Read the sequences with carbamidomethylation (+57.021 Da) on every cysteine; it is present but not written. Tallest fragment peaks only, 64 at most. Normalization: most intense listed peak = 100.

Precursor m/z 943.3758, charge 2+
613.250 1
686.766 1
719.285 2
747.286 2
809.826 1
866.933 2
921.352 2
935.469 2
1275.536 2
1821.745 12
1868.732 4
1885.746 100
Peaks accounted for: 747.286 -> b7 | 1885.746 -> prec
Proposed peptides:
* GFCTGSHINADDGM[Oxidation]EMK - 30%
* GFCTGSHINADDGMEM[Oxidation]K - 25%
Too few site-determining ions to place the modification firmly.
Observed mass: 1884.737 Da

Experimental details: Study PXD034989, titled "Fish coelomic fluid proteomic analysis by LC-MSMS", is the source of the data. Digestion of the proteins employed trypsin. MS/MS acquired on timsTOF Pro.